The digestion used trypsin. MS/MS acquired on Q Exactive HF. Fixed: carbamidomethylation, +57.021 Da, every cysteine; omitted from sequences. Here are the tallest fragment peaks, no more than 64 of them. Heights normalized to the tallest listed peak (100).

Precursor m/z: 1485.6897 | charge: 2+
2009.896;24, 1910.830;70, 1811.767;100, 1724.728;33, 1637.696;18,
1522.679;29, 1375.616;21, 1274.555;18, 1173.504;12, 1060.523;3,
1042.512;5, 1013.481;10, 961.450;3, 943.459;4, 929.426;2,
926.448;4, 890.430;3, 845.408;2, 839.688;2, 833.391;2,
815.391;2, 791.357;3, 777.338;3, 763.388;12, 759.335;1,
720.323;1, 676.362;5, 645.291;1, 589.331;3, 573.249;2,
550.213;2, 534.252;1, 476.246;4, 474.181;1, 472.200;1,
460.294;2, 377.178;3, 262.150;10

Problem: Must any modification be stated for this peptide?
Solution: No reportable modification.

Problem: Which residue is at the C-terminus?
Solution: Arginine, R.

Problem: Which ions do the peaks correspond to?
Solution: [(262.150, "y(2)"), (377.178, "y(3)"), (476.246, "y(4)"), (676.362, "y(6)"), (763.388, "y(7)"), (926.448, "y(8)"), (1013.481, "y(9)"), (1173.504, "y(10)"), (1274.555, "y(11)"), (1375.616, "y(12)"), (1522.679, "y(13)"), (1637.696, "y(14)"), (1724.728, "y(15)"), (1811.767, "y(16)"), (1910.830, "y(17)"), (2009.896, "y(18)"), (589.331, "b(6)"), (833.391, "b(8)"), (961.450, "b(9)"), (1060.523, "b(10)"), (815.391, "b(8)-H2O"), (943.459, "b(9)-H2O"), (1042.512, "b(10)-H2O"), (472.200, "int DEQV"), (474.181, "int TDEQ")]

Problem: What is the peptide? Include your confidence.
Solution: GILGFTDEQVVSSDFTTCSYSSIVDSR
Match confidence: 99%

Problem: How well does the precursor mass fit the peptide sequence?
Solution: The error is +1.6 ppm, given a calculated m/z of 1485.6873.

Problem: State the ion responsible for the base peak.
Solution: The peak at m/z 1811.767 belongs to y(16), i.e. the last 16 residues (SSDFTTCSYSSIVDSR), charge 1+.